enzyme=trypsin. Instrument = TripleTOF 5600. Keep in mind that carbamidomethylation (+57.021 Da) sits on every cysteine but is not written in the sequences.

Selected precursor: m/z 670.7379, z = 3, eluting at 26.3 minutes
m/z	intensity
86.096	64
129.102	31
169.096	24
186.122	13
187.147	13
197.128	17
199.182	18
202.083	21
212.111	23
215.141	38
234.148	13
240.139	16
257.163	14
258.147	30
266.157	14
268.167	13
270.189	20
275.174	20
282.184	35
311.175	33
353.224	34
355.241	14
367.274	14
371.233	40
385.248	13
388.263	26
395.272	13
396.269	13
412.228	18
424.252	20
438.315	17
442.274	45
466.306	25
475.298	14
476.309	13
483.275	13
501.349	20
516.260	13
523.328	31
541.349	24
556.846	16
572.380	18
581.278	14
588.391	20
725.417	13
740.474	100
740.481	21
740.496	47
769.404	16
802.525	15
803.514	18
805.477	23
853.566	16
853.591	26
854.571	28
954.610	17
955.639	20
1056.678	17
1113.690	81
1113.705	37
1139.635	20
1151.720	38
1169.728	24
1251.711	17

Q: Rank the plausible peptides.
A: GVLTAVSNVNTTIAPALIQK
Match confidence: 0.99
Competing matches: none

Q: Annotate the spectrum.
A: 740.474 y(7), 86.096 Imm-L/I, 442.274 b(5), 371.233 b(4), 215.141 int. LT, 1151.720 y(11)-H2O, 282.184 int. IAP, 353.224 b(4)-H2O, 129.102 a(2), 523.328 b(6)-H2O, 258.147 y(2)-NH3, 388.263 y(3), 169.096 int. AP, 541.349 b(6), 1169.728 y(11), 202.083 int. SN, 501.349 y(4), 275.174 y(2), 270.189 b(3), 424.252 b(5)-H2O, 1139.635 b(12)-H2O, 572.380 y(5), 1251.711 y(12)-NH3, 197.128 int. LT-H2O, 954.610 y(9), 240.139 int. APA, 853.566 y(8), 257.163 y(2)-H2O, 355.241 int. LIQ, 187.147 int. LT-CO, 725.417 b(8)-NH3, 395.272 int. PALI, 186.122 y(3)-NH3^2, 385.248 int. VLTA

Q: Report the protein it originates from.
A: Enolase (ENO1_1, A0A095AJN4), residues 61 to 80.

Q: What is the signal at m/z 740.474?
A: The m/z 740.474 peak is y(7), meaning the last 7 residues (APALIQK), charge 1+.

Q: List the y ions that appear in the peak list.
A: y2, y3, y4, y5, y7, y8, y9 and y11.